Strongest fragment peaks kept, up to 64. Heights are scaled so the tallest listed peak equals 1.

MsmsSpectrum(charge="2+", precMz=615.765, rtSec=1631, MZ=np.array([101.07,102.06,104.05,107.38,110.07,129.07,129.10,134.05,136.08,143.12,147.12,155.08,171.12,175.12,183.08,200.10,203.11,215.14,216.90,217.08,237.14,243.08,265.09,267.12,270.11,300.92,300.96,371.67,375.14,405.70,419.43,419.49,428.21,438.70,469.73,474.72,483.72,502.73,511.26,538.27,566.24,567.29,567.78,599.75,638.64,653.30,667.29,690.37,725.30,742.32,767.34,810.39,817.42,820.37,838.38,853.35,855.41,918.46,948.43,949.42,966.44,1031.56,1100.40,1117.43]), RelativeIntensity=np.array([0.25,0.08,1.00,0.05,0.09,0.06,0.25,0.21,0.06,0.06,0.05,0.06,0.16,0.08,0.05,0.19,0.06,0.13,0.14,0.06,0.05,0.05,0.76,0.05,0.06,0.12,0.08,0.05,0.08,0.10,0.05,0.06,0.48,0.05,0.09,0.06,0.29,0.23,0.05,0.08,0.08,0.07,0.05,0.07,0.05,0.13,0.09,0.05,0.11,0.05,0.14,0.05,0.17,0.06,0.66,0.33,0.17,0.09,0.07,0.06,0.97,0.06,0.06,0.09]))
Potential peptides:
#1 IGETHDGGAQMD (99%)
Formula: C48H75N15O21S | Precursor neutral mass: 1229.515 Da | Peptide ends: one end was not made by the enzyme | Order not shown by the fragments: E3-H5
Annotation: 101.07 -> imm Q, 102.06 -> imm E, 104.05 -> imm M, 110.07 -> imm H, 129.07 -> internal GA, 134.05 -> y1, 143.12 -> a2, 171.12 -> b2, 200.10 -> internal AQ, 265.09 -> y2, 375.14 -> y3-H2O, 474.72 -> b10-H2O++, 483.72 -> b10++, 538.27 -> b5, 653.30 -> b6, 767.34 -> b8, 810.39 -> a9, 820.37 -> b9-H2O, 838.38 -> b9, 948.43 -> b10-H2O, 949.42 -> b10-NH3, 966.44 -> b10, 1100.40 -> y11-NH3, 1117.43 -> y11

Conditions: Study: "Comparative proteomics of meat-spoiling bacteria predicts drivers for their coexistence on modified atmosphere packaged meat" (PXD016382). Sample details: material: bacterial cells; medium: meat simulation medium; time: exponential growth phase. The protease here was trypsin. Instrument: Q Exactive HF-X, HCD.